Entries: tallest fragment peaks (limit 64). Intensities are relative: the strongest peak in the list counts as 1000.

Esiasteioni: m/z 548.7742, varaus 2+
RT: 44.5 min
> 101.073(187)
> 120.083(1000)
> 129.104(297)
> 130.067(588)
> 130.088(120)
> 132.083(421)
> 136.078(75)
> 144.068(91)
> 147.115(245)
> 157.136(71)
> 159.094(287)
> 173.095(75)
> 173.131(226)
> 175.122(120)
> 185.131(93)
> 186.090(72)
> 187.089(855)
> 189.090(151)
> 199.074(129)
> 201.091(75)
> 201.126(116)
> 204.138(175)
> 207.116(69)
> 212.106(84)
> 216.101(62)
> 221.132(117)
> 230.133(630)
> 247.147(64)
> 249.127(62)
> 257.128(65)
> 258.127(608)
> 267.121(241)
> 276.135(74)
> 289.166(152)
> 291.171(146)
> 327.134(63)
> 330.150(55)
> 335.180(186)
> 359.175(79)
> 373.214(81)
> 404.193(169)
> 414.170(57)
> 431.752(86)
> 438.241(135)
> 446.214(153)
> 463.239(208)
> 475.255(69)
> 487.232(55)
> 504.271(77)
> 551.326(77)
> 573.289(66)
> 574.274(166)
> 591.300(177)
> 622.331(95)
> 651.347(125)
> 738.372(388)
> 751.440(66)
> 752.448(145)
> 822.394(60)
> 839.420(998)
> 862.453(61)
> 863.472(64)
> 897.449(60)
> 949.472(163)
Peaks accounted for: 147.115 [y1], 335.180 [y3], 463.239 [y4], 591.300 [y5], 738.372 [y6], 839.420 [y7], 258.127 [b2], 359.175 [b3], 129.104 [y1-H2O], 130.088 [y1-NH3], 446.214 [y4-NH3], 574.274 [y5-NH3], 822.394 [y7-NH3], 230.133 [a2], 186.090 [internal-QG], 221.132 [internal-TF-CO], 249.127 [internal-TF], 257.128 [internal-QQ], 101.073 [Imm-Q], 120.083 [Imm-F], 159.094 [Imm-W]
Possible peptides:
1. AWTFQQGMK	99%
Monoisotopic mass: 1095.5172 Da
Precursor mass error: +15.2 ppm
Cleavages seen: 6 of 8
Species: Brochothrix thermosphacta

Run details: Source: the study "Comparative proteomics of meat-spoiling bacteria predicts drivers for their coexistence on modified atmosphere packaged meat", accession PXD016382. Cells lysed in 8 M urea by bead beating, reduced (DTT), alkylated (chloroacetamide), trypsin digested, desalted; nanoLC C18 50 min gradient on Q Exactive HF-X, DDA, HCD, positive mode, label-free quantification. The sample: material: bacterial cells; medium: meat simulation medium; time: exponential growth phase. Digestion was done with trypsin. Recorded with HCD fragmentation (instrument: Q Exactive HF-X).